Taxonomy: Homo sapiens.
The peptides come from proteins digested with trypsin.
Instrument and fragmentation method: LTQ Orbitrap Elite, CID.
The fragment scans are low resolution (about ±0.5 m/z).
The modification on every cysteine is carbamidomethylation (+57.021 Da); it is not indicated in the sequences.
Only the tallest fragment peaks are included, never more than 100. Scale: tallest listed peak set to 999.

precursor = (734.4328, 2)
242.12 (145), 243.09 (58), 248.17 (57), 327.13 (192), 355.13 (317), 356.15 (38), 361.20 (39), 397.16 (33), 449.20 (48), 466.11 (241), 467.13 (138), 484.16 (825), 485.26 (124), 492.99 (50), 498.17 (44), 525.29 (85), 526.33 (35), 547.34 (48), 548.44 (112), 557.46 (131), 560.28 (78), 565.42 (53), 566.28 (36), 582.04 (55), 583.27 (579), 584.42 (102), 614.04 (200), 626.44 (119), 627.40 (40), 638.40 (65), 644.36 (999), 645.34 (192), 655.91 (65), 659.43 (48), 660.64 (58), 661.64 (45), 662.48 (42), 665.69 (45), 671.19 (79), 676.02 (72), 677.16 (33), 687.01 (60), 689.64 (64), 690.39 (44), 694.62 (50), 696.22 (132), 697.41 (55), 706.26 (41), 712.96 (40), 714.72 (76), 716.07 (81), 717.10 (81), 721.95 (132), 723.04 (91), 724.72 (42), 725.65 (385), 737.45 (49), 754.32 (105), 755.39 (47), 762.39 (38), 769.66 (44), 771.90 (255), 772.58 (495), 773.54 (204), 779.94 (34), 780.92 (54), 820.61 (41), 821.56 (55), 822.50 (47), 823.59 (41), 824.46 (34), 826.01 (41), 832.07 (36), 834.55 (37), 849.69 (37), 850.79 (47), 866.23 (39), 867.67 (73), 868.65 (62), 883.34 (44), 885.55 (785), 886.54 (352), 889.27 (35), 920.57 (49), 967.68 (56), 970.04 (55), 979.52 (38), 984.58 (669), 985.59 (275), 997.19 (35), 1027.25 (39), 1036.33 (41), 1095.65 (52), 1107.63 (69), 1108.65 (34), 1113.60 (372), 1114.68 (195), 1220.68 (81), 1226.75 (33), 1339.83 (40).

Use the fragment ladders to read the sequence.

At charge 2+, a precursor m/z of 734.4328 gives a neutral mass of 1466.851 Da.

y ladder (C-terminus first), start = water + proton (19.018):
y2 248.17: +229.15 = a gap that fits D + N, or K/Q + T (order open)
y3 361.20: +113.03 = L/I
y4 547.34: +186.14 = W
y5 644.36: +97.02 = P
y6 772.58: +128.22 = K/Q
y7 885.55: +112.97 = L/I
y8 984.58: +99.03 = V
y9 1113.60: +129.02 = E
y10 1226.75: +113.15 = L/I
Last y -> MH+ (whole peptide): 241.11 = a gap that fits K/Q + L/I (order open)

The b ladder begins at 1.007 (a proton) and is read from the N-terminus:
b2 242.12: +241.11 = a gap that fits K/Q + L/I (order open)
b3 355.13: +113.01 = L/I
b4 484.16: +129.03 = E
b5 583.27: +99.11 = V
b6 696.22: +112.95 = L/I
b7 824.46: +128.24 = K/Q
b9 1107.63: +283.17 = a gap that fits P + W (order open)
b10 1220.68: +113.05 = L/I
Interval from the last b ion to the full peptide (MH+ less H2O): 229.17 = a gap that fits D + N, or K/Q + T (order open)

What the steps support is [241.11]LEVL(K/Q)PWL[229.15]; they leave the rest open. Mass does not tell L from I, so L stands for either.

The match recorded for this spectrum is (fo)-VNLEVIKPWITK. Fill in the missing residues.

241.11 = (fo)-VN (calculated 241.106)
229.15 = TK (calculated 229.143)
Peptide mass: 1466.850 Da (calculated).

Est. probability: 0.85
Fragment assignments: 644.36 y5 | 484.16 b4 | 885.55 y7 | 984.58 y8 | 583.27 b5 | 772.58 y6 | 725.65 p-18(2+) | 1113.60 y9 | 886.54 y7 13C | 355.13 b3 | 985.59 y8 13C | 466.11 b4-18 | 773.54 y6 13C | 614.04 y10(2+) | 1114.68 y9 13C | 645.34 y5 13C | 327.13 a3 | 242.12 b2 | 696.22 b6 | 557.46 y9(2+) | 485.26 b4 13C | 548.44 y9-18(2+) | 754.32 y6-18 | 584.42 b5 13C | 1220.68 b10 | 1107.63 b9 | 248.17 y2 | 697.41 b6 13C | 1095.65 y9-18 | 547.34 y4 | 361.20 y3 | 356.15 b3 13C | 824.46 b7 | 1108.65 b9 13C | 1226.75 y10